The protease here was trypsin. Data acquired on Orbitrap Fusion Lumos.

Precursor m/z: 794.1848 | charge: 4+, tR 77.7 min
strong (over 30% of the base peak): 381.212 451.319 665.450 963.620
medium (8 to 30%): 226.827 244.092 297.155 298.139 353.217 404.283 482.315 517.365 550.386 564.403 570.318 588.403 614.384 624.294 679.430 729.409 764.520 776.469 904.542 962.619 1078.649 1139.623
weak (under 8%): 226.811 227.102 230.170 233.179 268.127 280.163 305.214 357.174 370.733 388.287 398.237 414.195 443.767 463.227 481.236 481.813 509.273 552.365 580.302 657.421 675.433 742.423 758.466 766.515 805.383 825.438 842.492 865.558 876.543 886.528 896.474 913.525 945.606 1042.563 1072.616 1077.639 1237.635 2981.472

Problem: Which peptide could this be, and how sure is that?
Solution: (+304.21)-VIASTQPAQTTVYLEQPEAIDYK(+304.21)
Est. probability: 99%

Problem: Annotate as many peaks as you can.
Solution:
int. QPA 297.155
int. PEA 298.139
tag ion 305.214
b1 404.283
int. STQP 414.195
y1 451.319
b2 517.365
y7^2 570.318
b3 588.403
y2 614.384
b4-H2O 657.421
b4 675.433
y3 729.409
b5-H2O 758.466
b5 776.469
y4 842.492
a6 876.543
b6-H2O 886.528
b6 904.542
y5 913.525
y6 1042.563
b8 1072.616
y7 1139.623

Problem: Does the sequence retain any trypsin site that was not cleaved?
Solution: No missed cleavages.

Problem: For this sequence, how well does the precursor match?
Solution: The mass error is -1.6 ppm, as the calculated m/z is 794.1861.

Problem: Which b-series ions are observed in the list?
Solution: b1, b2, b3, b4, b5, b6 and b8.

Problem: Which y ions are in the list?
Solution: y1, y2, y3, y4, y5, y6 and y7.